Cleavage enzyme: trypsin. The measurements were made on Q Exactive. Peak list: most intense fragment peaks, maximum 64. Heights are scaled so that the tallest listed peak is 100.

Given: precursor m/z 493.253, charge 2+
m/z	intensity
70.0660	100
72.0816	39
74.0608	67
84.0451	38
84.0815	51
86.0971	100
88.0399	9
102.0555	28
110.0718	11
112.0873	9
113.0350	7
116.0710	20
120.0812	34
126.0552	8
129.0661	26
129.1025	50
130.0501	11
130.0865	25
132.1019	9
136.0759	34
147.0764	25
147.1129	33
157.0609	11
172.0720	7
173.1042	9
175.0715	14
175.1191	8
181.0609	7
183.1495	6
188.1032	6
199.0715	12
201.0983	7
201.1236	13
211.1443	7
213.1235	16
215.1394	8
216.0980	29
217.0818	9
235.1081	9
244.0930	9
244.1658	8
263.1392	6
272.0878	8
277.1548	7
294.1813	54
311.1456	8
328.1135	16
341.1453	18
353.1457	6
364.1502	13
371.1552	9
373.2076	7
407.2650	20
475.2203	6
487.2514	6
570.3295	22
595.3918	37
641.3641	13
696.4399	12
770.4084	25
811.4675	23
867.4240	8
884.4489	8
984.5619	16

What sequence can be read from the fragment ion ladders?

Converting the precursor at m/z 493.253 (2+) to neutral mass gives 984.491 Da.

y ladder, starting at 19.018 for water plus a proton, read from the C-terminus:
y1 147.1129: +128.0951 = K
y2 294.1813: +147.0684 = F
y3 407.2650: +113.0837 = L/I
y4 570.3295: +163.0645 = Y
y5 641.3641: +71.0346 = A
y6 770.4084: +129.0443 = E
y7 884.4489: +114.0405 = N
What is left from the last y ion to MH+: 101.05 = T

So the match is TNEAYLFK, and its mass works out to 984.492 Da. The masses do not tell L from I, so that choice is not read from the ladders.

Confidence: confident, 99%
Peak annotations:
* 147.1129 = y1 +K
* 294.1813 = y2 +F
* 407.2650 = y3 +L
* 570.3295 = y4 +Y
* 641.3641 = y5 +A
* 770.4084 = y6 +E
* 884.4489 = y7 +N
* 216.0980 = b2 +TN
* 129.1025 = y1-H2O
* 130.0865 = y1-NH3
* 277.1548 = y2-NH3
* 867.4240 = y7-NH3
* 199.0715 = b2-NH3
* 328.1135 = b3-NH3
* 74.0608 = a1
* 188.1032 = a2
* 235.1081 = AY internal
* 244.0930 = NE internal
* 364.1502 = EAY internal
* 84.0451 = imm(E-H2O)
* 84.0815 = imm(K-NH3)
* 86.0971 = imm(L/I)
* 102.0555 = imm(E)
* 120.0812 = imm(F)
* 136.0759 = imm(Y)